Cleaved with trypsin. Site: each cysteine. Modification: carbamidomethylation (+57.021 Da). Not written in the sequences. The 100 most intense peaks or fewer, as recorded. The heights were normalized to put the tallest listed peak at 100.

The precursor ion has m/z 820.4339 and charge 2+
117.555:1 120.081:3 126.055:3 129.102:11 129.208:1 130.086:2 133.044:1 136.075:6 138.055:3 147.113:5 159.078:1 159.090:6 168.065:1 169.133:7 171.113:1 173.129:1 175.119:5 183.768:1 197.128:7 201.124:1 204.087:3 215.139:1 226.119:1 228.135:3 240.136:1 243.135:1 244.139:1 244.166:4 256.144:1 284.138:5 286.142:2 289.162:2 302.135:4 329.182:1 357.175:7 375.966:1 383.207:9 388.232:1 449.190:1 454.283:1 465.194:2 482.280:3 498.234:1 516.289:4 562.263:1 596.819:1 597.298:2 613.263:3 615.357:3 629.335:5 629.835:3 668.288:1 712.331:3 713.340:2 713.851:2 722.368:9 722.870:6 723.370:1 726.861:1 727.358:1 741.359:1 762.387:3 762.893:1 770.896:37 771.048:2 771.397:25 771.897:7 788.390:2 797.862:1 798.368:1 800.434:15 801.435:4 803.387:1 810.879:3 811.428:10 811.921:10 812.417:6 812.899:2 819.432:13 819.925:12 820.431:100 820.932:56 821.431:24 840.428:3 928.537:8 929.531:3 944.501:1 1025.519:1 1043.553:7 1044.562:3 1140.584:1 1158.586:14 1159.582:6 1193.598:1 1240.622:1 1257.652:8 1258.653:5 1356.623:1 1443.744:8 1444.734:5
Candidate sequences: {"VPWVDDKGQVQVNR": 0.99}
PTMs: none | Chemical formula: C72H114N22O22 | Monoisotopic mass: 1638.8478 Da | Error: +3.3 ppm | Explained intensity: 76% | Backbone bonds with an ion: 12 of 13 | Residues whose order the peaks leave open: G8-Q9
Annotated peaks:
Imm-W: 159.090
a2: 169.133
y1: 175.119
b2: 197.128
int QV: 228.135
int PW-CO: 256.144
int PW: 284.138
y2: 289.162
b3: 383.207
y3: 388.232
a4: 454.283
b4: 482.280
int PWVD: 498.234
y4: 516.289
b5: 597.298
int PWVDD: 613.263
y5: 615.357
y11^2: 629.335
y11^2 iso1: 629.835
b6: 712.331
b6 iso1: 713.340
y12-NH3^2: 713.851
y12^2: 722.368
y12^2 iso1: 722.870
y12^2 iso2: 723.370
int PWVDDK: 741.359
y13-NH3^2: 762.387
y13-NH3^2 iso1: 762.893
y13^2: 770.896
y13^2 iso1: 771.397
y13^2 iso2: 771.897
y7: 800.434
y7 iso1: 801.435
precursor-H2O^2: 811.428
precursor^2: 820.431
precursor^2 iso1: 820.932
precursor^2 iso2: 821.431
b7: 840.428
y8: 928.537
b9: 1025.519
y9: 1043.553
y9 iso1: 1044.562
y10-H2O: 1140.584
y10: 1158.586
y10 iso1: 1159.582
y11-NH3: 1240.622
y11: 1257.652
y11 iso1: 1258.653
y12: 1443.744